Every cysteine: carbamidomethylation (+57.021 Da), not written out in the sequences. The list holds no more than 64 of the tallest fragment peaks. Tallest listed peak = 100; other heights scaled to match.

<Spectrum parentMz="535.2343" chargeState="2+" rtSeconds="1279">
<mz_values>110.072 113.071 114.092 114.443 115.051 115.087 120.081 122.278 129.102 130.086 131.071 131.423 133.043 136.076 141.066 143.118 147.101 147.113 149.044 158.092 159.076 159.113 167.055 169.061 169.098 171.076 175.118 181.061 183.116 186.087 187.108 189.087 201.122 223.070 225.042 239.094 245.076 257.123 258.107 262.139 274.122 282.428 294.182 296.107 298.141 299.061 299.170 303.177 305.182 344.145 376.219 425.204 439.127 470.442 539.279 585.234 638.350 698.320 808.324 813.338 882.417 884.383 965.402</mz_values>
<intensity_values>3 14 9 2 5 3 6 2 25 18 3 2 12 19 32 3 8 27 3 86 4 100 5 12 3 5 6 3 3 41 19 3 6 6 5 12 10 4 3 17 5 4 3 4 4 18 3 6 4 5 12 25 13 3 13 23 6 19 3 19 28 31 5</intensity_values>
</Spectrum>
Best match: NAADLCYDK - near certain, 99%
Molecular formula: C44H68N12O17S
Matched intensity: 50%
Backbone bonds with an ion: 7 of 8
Measured neutral mass: 1068.454 Da
Identified fragments: y1-18 = 129.10 | y1-17 = 130.09 | immonium C(cam) = 133.04 | immonium Y = 136.08 | y1 = 147.11 | a2 = 158.09 | b2-17 = 169.06 | b2 = 186.09 | b3 = 257.12 | int(AAD) = 258.11 | y2 = 262.14 | int(LC) = 274.12 | y3 = 425.20 | int(CYD) = 439.13 | y4 = 585.23 | y5 = 698.32 | b7 = 808.32 | y6 = 813.34 | y7 = 884.38

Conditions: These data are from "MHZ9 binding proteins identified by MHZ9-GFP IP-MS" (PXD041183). The sample was taken from Oryza sativa. Sample conditions: material: etiolated seedlings; treatment: ethylene; dose: 10 μL/L; time: 8 h ethylene, 2-day-old seedlings; extract: GFP-Trap immunoprecipitation. Digest: trypsin. Recorded on Q Exactive.